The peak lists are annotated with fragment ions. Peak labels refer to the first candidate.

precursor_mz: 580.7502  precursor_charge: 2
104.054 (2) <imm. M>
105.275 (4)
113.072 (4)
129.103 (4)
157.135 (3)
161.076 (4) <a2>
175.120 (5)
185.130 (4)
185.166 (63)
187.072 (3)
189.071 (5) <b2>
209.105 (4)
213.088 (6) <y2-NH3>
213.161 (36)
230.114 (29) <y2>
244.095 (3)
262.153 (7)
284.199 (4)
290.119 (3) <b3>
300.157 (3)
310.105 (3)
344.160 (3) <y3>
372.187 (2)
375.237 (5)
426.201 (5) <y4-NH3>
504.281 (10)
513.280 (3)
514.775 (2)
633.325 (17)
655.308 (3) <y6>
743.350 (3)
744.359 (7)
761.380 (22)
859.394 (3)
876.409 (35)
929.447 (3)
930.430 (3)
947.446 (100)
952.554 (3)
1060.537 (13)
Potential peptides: {"GMTTDPDVNPN": 0.80}
Measured neutral mass: 1159.486 Da

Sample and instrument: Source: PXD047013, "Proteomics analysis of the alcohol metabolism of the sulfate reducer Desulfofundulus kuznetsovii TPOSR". Organism(s): Desulfofundulus sp. TPOSR. Conditions of this sample: strain: TPOSR (DSM 110707); genome: GCF_011393055.1; material: cells; treatment: lactate (20 mM) as electron donor; time: mid-exponential phase. Proteolysis was carried out with trypsin. The instrument in this experiment was Orbitrap Exploris 480; ions were fragmented by HCD.